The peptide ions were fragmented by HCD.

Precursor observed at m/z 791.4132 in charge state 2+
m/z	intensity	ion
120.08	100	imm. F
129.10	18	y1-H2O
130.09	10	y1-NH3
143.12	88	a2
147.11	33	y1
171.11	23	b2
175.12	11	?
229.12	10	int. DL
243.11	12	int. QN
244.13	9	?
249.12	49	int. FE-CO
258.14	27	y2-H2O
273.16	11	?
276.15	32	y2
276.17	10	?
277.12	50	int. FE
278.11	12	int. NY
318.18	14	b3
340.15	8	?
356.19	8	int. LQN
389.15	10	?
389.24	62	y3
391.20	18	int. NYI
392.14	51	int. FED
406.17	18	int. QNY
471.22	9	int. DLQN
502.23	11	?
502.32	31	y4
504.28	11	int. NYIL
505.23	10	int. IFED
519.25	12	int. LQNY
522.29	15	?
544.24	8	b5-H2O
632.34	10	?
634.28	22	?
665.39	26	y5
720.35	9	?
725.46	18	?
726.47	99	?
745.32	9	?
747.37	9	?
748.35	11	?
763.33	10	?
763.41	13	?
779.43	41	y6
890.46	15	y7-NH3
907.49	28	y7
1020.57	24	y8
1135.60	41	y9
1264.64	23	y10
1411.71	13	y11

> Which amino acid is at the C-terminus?
It is lysine (K).

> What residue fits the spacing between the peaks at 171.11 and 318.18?
Peak-to-peak difference 147.07; matches phenylalanine (F), residue mass 147.07.

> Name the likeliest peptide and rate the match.
- GIFEDLQNYILEK 0.99

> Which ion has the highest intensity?
The ion imm. F gives the peak at m/z 120.08; it corresponds to the immonium ion of phenylalanine.